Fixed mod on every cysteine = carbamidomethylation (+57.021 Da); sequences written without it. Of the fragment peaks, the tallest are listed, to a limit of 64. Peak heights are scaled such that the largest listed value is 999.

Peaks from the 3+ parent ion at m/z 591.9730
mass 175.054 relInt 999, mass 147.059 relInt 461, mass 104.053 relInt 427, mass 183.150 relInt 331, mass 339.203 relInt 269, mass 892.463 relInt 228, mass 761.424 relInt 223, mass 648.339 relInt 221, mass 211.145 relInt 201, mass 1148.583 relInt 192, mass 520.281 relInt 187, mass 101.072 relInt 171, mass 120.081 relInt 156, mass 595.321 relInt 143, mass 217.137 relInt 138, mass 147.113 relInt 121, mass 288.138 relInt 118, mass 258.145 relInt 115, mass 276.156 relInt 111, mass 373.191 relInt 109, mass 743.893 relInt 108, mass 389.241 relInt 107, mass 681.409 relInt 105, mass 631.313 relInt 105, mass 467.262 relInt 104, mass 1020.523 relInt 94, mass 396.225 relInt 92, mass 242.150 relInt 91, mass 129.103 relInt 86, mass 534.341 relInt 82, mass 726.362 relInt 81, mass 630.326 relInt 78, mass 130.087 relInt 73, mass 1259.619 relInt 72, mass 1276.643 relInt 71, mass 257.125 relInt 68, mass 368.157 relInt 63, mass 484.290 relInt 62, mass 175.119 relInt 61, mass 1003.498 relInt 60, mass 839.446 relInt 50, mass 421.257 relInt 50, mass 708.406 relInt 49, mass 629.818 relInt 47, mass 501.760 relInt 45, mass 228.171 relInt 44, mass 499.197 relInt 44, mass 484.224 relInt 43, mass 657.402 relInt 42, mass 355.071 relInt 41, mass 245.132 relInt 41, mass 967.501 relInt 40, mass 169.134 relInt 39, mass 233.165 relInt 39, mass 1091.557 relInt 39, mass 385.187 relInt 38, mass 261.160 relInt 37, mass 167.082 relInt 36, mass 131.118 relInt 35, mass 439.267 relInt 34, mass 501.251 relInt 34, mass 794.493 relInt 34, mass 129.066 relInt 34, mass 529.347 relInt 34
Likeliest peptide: [Carbamyl]-MLPLQGAQMLQMLEK, confident
Modified residues: carbamylation on the N-terminus
Chemical formula: C76H132N20O22S3
Precursor mass error: -0.9 ppm
Share of listed intensity explained: 83%
Protein: Glycine N-acyltransferase (GLYAT, Q6IB77)
Order not shown by the fragments: none
Labelled peaks: [(147.113, "y1"), (276.156, "y2"), (389.241, "y3"), (520.281, "y4"), (648.339, "y5"), (761.424, "y6"), (892.463, "y7"), (1020.523, "y8"), (1091.557, "y9"), (1148.583, "y10"), (1276.643, "y11"), (743.893, "y13^2"), (175.054, "b1"), (288.138, "b2"), (385.187, "b3"), (129.103, "y1-H2O"), (130.087, "y1-NH3"), (258.145, "y2-H2O"), (630.326, "y5-H2O"), (631.313, "y5-NH3"), (1003.498, "y8-NH3"), (501.760, "y8-H2O^2"), (1259.619, "y11-NH3"), (629.818, "y11-H2O^2"), (147.059, "a1"), (129.066, "internal GA"), (183.150, "internal LP-CO"), (211.145, "internal LP"), (217.137, "internal ML-CO"), (242.150, "internal LQ"), (245.132, "internal ML"), (257.125, "internal QGA"), (339.203, "internal PLQ"), (373.191, "internal QML"), (396.225, "internal PLQG"), (467.262, "internal PLQGA"), (501.251, "internal QMLQ"), (595.321, "internal PLQGAQ"), (101.072, "immonium Q"), (104.053, "immonium M")]

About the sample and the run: In terms of species, the sample is from Homo sapiens. Experimental condition: material: kidney tissue; method: LC-MS/MS, Q Exactive HF. Peptides were generated by digestion with trypsin. Fragmentation used: HCD.